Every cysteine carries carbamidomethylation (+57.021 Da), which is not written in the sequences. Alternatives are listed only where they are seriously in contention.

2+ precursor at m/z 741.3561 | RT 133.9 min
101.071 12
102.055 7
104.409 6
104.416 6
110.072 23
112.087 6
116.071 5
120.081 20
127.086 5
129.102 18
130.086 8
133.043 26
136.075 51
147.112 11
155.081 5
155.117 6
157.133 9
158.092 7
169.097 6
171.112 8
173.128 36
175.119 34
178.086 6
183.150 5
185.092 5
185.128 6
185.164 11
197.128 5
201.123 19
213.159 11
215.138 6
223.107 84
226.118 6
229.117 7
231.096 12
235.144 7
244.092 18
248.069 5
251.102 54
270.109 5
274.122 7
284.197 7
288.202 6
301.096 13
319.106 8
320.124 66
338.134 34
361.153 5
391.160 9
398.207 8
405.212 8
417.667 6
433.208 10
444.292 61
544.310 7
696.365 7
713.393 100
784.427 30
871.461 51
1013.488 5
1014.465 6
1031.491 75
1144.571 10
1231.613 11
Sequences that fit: {"SYSICSAPGDGVLR": 0.99}
Theoretical neutral mass: 1480.6980 Da
Intensity explained: 77%
Backbone bonds with an ion: 9 of 13
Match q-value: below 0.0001
Measured neutral mass: 1480.698 Da
Order not fixed by the main ion series: S1-Y2, P8-D10, G11-V12
Interpreted peaks: 112.087: immonium R-NH3, 127.086: internal-PG-CO, 133.043: immonium C(cam), 136.075: immonium Y, 155.081: internal-PG, 158.092: y1-NH3, 169.097: internal-AP, 173.128: internal-SI-CO, 175.119: y1, 185.164: internal-VL-CO, 201.123: internal-SI, 213.159: internal-VL, 223.107: a2, 226.118: internal-APG, 248.069: internal-CS, 251.102: b2, 270.109: internal-PGD, 274.122: internal-IC, 288.202: y2, 301.096: internal-CSA-H2O, 319.106: internal-CSA, 320.124: b3-H2O, 338.134: b3, 361.153: internal-SIC, 433.208: b4-H2O, 444.292: y4, 696.365: y7-NH3, 713.393: y7, 784.427: y8, 871.461: y9, 1013.488: y10-H2O, 1014.465: y10-NH3, 1031.491: y10, 1144.571: y11, 1231.613: y12

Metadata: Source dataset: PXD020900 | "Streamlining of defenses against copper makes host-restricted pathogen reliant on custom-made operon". This one is from Bordetella bronchiseptica. French press lysis; ultracentrifugation into soluble and insoluble fractions; short SDS-PAGE stacking, one gel slice per sample, in-gel trypsin digestion; nanoLC C18 500 mm, 170 min gradient; Q Exactive HCD top-15 DDA. Sample conditions: material: cells; medium: Stainer-Scholte medium. Protease used: trypsin. Tandem mass spectra were obtained on Q Exactive.